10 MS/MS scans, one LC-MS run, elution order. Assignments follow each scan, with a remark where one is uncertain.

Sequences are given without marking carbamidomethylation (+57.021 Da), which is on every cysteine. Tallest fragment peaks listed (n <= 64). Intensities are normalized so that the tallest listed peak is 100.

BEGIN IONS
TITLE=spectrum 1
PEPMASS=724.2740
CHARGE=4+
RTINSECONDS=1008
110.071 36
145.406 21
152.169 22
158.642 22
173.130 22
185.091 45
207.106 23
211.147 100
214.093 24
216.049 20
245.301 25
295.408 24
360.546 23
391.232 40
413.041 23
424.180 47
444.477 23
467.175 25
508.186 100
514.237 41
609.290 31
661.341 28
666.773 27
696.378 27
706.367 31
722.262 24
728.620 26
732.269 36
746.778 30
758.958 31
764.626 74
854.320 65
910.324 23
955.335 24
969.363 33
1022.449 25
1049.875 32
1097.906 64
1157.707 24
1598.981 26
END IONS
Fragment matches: y14^2 (854.320), y16^2 (969.363), y18^2 (1097.906), y18^3 (732.269), y19^3 (764.626), y15-NH3^2 (910.324), Imm-H (110.071)
Top candidate: EGDSVDPPCTESECNEDSHCDGNRK
ID confidence: weak, 60%

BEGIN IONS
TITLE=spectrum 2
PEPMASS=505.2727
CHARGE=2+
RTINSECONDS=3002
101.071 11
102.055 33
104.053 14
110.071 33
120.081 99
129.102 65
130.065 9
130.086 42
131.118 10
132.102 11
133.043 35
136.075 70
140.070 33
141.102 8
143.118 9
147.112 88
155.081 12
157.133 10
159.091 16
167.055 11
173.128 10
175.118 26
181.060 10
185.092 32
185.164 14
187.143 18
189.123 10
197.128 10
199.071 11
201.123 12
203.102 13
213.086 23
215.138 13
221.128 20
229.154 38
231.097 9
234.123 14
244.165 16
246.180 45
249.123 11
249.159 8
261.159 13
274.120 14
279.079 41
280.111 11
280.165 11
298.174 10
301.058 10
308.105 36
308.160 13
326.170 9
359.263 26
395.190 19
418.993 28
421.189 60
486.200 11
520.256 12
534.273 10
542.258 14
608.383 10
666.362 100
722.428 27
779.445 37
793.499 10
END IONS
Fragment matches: y1 (147.112), y2 (246.180), y3 (359.263), y5 (666.362), y6 (779.445), b2 (231.097), y1-H2O (129.102), y1-NH3 (130.086), y2-NH3 (229.154), b2-H2O (213.086), b3-H2O (326.170), b4-H2O (486.200), a1 (102.055), a2 (203.102), ICF internal (421.189), CFLV internal (520.256), ICFL internal (534.273), Imm-F (120.081), Imm-C(cam) (133.043)
Top candidate: ETICFLVK
ID confidence: strong, 85%
PTMs: only the fixed ones; Cleavages seen: 5 of 7

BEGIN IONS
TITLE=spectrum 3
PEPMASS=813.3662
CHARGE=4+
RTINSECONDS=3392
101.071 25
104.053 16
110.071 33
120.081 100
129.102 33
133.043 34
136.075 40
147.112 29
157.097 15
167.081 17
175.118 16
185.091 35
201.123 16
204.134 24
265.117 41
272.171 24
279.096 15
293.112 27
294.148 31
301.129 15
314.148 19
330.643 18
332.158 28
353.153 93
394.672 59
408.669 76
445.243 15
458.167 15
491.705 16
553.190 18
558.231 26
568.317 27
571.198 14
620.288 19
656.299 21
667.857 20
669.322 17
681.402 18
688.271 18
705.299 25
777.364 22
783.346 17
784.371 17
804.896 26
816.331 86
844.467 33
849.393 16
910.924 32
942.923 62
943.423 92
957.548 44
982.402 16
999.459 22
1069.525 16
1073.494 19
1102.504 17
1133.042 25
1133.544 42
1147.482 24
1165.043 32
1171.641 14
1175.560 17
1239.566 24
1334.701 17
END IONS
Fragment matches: none
Top candidate: not identified

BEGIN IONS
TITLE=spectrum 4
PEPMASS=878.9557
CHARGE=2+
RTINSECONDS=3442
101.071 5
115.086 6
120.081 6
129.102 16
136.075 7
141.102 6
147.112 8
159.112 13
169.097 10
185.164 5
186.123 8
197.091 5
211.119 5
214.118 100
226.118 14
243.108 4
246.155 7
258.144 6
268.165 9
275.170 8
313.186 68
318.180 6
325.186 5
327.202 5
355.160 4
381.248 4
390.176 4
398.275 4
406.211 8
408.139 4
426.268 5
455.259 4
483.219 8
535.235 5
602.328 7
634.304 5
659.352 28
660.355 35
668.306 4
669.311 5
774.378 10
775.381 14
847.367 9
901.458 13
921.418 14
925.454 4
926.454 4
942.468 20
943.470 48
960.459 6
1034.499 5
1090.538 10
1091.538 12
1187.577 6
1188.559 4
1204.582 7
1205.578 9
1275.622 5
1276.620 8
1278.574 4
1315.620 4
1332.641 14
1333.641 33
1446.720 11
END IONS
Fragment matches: none
Top candidate: no peptide assigned

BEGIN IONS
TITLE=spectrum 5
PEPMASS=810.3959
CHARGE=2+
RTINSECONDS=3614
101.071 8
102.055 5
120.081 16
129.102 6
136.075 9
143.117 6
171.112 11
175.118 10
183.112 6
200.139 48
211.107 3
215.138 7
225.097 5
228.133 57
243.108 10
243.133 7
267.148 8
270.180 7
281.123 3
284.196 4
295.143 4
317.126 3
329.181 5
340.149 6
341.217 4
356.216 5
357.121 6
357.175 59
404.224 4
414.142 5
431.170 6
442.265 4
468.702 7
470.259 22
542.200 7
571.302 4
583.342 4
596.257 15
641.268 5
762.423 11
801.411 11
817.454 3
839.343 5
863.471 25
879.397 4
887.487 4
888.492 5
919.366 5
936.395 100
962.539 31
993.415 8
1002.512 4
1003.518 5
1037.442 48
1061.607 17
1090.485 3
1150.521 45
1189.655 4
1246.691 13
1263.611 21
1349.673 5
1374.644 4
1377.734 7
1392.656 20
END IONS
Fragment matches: none
Top candidate: unidentified

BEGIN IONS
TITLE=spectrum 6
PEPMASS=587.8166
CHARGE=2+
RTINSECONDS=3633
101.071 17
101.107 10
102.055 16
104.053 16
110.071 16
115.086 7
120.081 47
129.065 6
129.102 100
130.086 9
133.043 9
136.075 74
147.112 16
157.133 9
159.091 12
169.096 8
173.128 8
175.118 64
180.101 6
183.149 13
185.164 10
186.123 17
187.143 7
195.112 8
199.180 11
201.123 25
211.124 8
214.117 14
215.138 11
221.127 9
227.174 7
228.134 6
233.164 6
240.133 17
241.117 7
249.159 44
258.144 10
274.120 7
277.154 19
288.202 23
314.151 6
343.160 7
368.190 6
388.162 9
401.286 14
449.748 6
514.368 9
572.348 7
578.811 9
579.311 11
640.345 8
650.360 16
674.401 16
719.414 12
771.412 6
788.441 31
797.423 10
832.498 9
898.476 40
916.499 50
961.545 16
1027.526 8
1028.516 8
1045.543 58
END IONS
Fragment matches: none
Top candidate: not identified

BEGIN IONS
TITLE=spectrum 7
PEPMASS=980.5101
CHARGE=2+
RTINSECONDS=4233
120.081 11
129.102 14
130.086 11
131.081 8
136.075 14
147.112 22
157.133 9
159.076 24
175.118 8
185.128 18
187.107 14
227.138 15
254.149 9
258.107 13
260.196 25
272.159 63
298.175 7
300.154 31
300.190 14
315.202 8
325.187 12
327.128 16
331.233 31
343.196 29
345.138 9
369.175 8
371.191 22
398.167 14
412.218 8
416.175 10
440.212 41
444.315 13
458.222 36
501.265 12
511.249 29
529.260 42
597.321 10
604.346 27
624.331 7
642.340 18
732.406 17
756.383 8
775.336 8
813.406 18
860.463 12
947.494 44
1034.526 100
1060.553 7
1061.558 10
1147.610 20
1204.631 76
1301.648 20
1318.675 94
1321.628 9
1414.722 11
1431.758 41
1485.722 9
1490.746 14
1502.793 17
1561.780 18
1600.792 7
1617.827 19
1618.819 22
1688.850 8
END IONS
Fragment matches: none
Top candidate: unidentified

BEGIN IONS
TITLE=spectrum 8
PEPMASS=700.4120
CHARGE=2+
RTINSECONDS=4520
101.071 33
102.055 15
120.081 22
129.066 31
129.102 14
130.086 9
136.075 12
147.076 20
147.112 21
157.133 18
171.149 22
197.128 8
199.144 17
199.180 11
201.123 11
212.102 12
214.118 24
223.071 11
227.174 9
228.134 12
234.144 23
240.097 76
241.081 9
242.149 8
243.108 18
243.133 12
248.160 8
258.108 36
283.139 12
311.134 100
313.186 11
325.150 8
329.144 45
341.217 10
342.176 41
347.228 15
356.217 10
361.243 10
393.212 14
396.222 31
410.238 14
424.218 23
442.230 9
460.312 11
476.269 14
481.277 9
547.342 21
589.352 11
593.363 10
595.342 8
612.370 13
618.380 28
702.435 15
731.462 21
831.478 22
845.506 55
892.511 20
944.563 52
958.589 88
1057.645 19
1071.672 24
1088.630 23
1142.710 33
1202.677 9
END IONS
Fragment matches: y1 (147.112), y2 (248.160), y3 (361.243), y4 (476.269), y5 (589.352), y6 (702.435), y7 (831.478), y8 (944.563), y9 (1057.645), b2 (214.118), y1-H2O (129.102), y1-NH3 (130.086), b3-H2O (325.150), Imm-E (102.055)
Top candidate: VNEIIELLDLTK
ID confidence: strong, 90%
PTMs: none; Cleavages seen: 10 of 11

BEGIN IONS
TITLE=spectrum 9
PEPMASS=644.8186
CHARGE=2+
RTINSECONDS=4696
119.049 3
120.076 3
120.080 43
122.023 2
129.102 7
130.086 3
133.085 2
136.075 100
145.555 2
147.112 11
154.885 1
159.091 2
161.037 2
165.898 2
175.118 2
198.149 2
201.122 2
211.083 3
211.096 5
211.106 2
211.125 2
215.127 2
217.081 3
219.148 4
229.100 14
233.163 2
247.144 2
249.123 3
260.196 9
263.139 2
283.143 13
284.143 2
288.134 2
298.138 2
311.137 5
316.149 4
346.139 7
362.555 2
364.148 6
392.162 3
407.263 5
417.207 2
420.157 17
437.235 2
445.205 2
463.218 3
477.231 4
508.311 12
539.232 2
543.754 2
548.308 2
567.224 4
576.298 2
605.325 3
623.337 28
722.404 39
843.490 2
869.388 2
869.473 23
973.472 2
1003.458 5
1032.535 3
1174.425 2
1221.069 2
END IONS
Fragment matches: none
Top candidate: no peptide assigned

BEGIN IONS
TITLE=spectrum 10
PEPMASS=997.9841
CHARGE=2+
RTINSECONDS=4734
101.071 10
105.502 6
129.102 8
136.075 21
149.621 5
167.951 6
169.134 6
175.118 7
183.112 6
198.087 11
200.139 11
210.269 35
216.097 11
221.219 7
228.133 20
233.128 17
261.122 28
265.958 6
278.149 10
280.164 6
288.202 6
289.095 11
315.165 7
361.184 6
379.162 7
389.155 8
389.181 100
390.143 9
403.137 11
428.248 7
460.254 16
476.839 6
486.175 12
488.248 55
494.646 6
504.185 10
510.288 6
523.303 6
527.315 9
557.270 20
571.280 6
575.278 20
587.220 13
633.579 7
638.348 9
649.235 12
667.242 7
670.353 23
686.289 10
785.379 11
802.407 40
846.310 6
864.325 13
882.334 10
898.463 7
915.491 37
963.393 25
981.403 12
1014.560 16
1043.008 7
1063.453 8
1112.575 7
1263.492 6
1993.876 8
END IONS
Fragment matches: none
Top candidate: unidentified

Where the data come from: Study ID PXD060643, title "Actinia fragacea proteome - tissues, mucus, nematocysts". Sample source (organism): Actinia fragacea. Proteome survey of the sea anemone Actinia fragacea, comparing the venomous nematocyst extract with four tissues (acrorhagi, tentacles, mesenteric filaments, column) and mucus secretion. Nematocysts were isolated from pooled tentacles of specimen batches, and tissues and mucus were dissected from three specimens, to catalogue toxins, antimicrobial peptides and other bioactive proteins. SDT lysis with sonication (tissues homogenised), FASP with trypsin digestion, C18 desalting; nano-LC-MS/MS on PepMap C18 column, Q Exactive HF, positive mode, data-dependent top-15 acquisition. Sample conditions: material: nematocysts; extract: SDT buffer protein extract, trypsin digest. Digested with trypsin. Acquisition instrument: Q Exactive HF.